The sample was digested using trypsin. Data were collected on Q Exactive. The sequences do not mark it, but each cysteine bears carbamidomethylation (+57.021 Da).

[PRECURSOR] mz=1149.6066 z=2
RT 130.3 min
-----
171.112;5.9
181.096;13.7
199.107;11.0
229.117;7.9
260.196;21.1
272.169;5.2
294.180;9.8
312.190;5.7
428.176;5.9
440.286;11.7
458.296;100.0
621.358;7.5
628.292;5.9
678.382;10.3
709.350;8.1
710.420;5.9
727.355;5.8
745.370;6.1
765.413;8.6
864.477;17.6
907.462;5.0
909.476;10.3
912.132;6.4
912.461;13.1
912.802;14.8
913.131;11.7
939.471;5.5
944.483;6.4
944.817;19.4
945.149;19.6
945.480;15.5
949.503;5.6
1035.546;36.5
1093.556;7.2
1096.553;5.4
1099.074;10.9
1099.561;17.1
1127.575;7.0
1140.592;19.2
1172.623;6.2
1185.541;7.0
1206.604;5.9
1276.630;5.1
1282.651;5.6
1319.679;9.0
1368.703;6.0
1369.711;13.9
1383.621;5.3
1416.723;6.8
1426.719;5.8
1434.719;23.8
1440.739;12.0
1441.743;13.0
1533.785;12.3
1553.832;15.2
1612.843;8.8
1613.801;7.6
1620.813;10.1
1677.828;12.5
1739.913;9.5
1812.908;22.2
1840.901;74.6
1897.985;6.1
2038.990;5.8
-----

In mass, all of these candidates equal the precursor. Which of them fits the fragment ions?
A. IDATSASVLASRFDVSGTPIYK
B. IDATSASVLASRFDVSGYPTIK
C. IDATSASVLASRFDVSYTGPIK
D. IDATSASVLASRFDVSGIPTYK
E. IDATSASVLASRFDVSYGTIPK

Answer: B, IDATSASVLASRFDVSGYPTIK. Matched b and y ions stand at 19 for A, 23 for B, 19 for C, 20 for D and 19 for E.

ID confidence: firm, 99%
Peak annotations: {"y(2)": 260.196, "y(4)": 458.296, "y(5)": 621.358, "y(6)": 678.382, "y(7)": 765.413, "y(8)": 864.477, "y(12)": 1369.711, "y(13)": 1440.739, "y(14)": 1553.832, "y(16)": 1739.913, "y(18)": 1897.985, "y(18)++": 949.503, "y(20)++": 1035.546, "b(2)": 229.117, "b(8)": 745.370, "b(12)": 1172.623, "b(13)": 1319.679, "b(14)": 1434.719, "b(15)": 1533.785, "b(16)": 1620.813, "b(17)": 1677.828, "b(18)": 1840.901, "b(20)": 2038.990, "y(4)-H2O": 440.286, "b(7)-H2O": 628.292, "b(8)-H2O": 727.355, "b(14)-H2O": 1416.723, "b(14)-NH3++": 709.350, "a(18)": 1812.908, "parent-H2O++": 1140.592, "int PT-CO": 171.112, "int PT-H2O": 181.096, "int PT": 199.107, "int PTI-H2O": 294.180, "int PTI": 312.190, "y(13) M+1": 1441.743}